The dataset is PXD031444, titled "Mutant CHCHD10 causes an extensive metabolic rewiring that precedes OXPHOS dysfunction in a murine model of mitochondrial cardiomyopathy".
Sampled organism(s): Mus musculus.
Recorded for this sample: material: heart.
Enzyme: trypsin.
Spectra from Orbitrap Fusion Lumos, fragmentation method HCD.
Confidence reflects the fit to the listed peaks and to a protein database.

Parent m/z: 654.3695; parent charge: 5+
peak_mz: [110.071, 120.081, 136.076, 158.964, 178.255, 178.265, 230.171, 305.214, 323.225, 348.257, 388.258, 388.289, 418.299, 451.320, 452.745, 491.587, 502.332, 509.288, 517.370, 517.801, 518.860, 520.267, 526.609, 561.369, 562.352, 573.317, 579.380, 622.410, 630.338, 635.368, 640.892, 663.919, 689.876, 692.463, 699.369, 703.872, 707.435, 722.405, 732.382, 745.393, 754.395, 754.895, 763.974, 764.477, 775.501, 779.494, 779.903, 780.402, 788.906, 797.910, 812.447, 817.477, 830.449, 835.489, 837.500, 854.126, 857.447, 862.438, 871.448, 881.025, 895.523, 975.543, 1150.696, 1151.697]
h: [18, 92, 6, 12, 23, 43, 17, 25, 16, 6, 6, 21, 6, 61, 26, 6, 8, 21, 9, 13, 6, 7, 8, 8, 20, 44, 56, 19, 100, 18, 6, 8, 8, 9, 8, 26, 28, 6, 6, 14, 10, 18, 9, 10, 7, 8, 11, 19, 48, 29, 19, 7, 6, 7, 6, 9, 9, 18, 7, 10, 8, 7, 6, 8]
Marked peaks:
- y1, 451.320
- y2, 579.380
- y3, 692.463
- y4, 779.494
- y6++, 663.919
- y7++, 707.435
- y8++, 763.974
- y10++, 881.025
- b5++, 452.745
- b6++, 509.288
- b7++, 573.317
- b8++, 630.338
- b9++, 703.872
- b10++, 754.395
- b11++, 797.910
- b12++, 871.448
- b16+++, 830.449
- y2-H2O, 561.369
- y2-NH3, 562.352
- b10-H2O++, 745.393
- b11-H2O++, 788.906
- b12-H2O++, 862.438
- internal-SK[+304.2071]D, 635.368
- internal-SK[+304.2071]DS, 722.405
- F immonium, 120.081
- whole tag, 305.214
- b10++ 13C, 754.895
- y8++ 13C, 764.477
Interpretation: [+304.2071]-QREADIQNFTSFISK[+304.2071]DSIQK[+304.2071] (confidence 98%)
Modifications: a TMTpro tag on the N-terminus, a TMTpro tag on K15 and a TMTpro tag on K20 | Chemical formula: C126[13C]21H238N32[15N]6O44 | Theoretical neutral mass: 3266.8081 Da | Share of listed intensity explained: 65% | Bond coverage: 14 of 19 | From protein: Enoyl-CoA delta isomerase 1, mitochondrial (Eci1, P42125) | Protein positions: 256-275 | Precursor neutral mass: 3266.811 Da